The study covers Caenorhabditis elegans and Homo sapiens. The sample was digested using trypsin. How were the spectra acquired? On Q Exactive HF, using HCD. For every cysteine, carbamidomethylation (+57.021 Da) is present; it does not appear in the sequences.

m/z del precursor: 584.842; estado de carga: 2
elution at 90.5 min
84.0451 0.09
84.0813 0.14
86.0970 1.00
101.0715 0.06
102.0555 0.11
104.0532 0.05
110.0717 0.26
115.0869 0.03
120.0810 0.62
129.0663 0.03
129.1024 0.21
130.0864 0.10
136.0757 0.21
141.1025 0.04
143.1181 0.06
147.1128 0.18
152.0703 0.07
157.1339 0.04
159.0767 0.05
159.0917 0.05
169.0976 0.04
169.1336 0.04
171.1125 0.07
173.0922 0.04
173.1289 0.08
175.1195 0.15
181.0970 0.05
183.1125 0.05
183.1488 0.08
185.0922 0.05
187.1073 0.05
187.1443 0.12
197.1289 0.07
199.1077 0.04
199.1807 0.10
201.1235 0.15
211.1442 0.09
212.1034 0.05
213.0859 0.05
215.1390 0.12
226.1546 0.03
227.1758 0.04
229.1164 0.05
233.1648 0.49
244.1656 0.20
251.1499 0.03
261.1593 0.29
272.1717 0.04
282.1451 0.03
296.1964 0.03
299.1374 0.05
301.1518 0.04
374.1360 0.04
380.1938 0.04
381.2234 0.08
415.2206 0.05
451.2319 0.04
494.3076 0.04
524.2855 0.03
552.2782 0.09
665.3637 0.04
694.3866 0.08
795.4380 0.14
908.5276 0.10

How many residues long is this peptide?
10 residues.

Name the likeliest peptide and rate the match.
1. LFLTAEIHPK - near certain, 99%

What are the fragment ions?
84.0451 imm E-H2O
84.0813 imm K-NH3
86.0970 imm L/I
102.0555 imm E
110.0717 imm H
120.0810 imm F
129.1024 y1-H2O
130.0864 y1-NH3
147.1128 y1
173.0922 int TA
187.1443 int LT-CO
197.1289 int LT-H2O
215.1390 int LT
226.1546 y2-H2O
233.1648 a2
244.1656 y2
251.1499 int IH
261.1593 b2
380.1938 int EIH
381.2234 y3
415.2206 int LTAE
451.2319 int AEIH
494.3076 y4
694.3866 y6
795.4380 y7
908.5276 y8

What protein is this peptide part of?
Dynein heavy chain, cytoplasmic (dhc-1, Q19020, Caenorhabditis elegans), residues 4072 to 4081.